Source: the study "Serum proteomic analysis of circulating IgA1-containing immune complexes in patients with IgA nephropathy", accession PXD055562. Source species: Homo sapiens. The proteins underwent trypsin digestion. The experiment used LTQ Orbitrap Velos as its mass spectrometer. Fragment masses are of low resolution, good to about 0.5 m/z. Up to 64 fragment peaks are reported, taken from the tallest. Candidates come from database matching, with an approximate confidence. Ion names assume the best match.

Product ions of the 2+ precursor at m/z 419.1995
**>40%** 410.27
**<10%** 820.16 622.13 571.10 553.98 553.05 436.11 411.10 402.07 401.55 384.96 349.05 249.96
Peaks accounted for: 249.96 (y2), 349.05 (y3), 436.11 (y4), 402.07 (b3), 571.10 (b5-NH3), 410.27 (p-H2O^2)
Peptide matches:
1. QSWSVCK, secure, 99%
PTMs: none
Chemical formula: C36H56N10O11S
Intensity explained: 88%
Backbone bonds with an ion: 3 of 6
Source protein: Apolipoprotein B-100 (APOB, P04114)
Order taken from the database: Q1-W3, C6-K7